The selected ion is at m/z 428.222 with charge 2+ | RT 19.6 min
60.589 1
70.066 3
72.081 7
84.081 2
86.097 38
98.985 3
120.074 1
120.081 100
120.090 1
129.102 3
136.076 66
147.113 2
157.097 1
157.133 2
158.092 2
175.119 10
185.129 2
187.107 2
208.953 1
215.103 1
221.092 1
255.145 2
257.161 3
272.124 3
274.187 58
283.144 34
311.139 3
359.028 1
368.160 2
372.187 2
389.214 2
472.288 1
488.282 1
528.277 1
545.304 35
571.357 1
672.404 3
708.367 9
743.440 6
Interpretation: FYGVDVR
Probability correct: 99%
Backbone bonds with an ion: 6 of 6
Taxon: Acetivibrio thermocellus
Precursor neutral mass: 854.429 Da
Stretches of unproven order: none
Fragment ions:
60.589 1 unknown
70.066 3 unknown
72.081 7 imm. V
84.081 2 unknown
86.097 38 unknown
98.985 3 unknown
120.074 1 unknown
120.081 100 imm. F
120.090 1 unknown
129.102 3 int(GV-CO)
136.076 66 imm. Y
147.113 2 unknown
157.097 1 int(GV)
157.133 2 unknown
158.092 2 y1-NH3
175.119 10 y1
185.129 2 unknown
187.107 2 int(VD-CO)
208.953 1 unknown
215.103 1 int(VD)
221.092 1 int(YG)
255.145 2 unknown
257.161 3 y2-NH3
272.124 3 int(GVD)
274.187 58 y2
283.144 34 a2
311.139 3 b2
359.028 1 unknown
368.160 2 b3
372.187 2 y3-NH3
389.214 2 y3
472.288 1 unknown
488.282 1 y4
528.277 1 y5-NH3
545.304 35 y5
571.357 1 unknown
672.404 3 unknown
708.367 9 y6
743.440 6 unknown

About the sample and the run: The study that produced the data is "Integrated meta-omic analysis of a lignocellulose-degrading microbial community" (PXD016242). Conditions of this sample: organism: SEM1b microbial consortium (Ruminiclostridium thermocellum, Coprothermobacter proteolyticus, Methanothermobacter thermautotrophicus and others); material: cells from culture; medium: spruce cellulose medium; time: 13 h. Cleavage enzyme: trypsin. Spectra were recorded on Q Exactive using HCD fragmentation.